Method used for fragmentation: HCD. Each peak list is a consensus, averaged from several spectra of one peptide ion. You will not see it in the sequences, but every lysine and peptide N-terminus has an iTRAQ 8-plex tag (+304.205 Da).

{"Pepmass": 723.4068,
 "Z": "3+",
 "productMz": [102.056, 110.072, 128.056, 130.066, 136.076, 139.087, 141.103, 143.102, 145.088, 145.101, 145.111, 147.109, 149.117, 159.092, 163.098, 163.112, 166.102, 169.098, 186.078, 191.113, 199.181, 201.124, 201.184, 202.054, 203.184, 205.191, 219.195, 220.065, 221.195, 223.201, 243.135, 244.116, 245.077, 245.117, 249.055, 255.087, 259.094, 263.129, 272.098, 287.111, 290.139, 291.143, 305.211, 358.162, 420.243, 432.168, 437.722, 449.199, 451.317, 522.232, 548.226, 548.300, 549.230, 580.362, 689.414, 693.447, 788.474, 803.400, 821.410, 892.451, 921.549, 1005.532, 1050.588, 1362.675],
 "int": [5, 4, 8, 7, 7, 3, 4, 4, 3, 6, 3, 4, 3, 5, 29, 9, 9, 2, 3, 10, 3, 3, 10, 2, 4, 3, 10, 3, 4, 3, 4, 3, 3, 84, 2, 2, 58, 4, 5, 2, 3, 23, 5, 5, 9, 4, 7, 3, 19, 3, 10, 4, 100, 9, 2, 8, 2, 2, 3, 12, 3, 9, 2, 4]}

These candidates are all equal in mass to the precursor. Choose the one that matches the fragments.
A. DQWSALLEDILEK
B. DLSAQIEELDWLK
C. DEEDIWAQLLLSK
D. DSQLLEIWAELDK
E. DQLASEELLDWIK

A, i.e. DQWSALLEDILEK.

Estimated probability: 99%
Annotation: 451.317 is y1, 892.451 is b5, 1005.532 is b6, 580.362 is y2, 420.243 is b1, 693.447 is y3, 159.092 is immonium W, 305.211 is tag ion, 102.056 is immonium E, 548.300 is b2, 1362.675 is b9, 821.410 is b4, 921.549 is y5, 803.400 is b4-H2O, 1050.588 is y6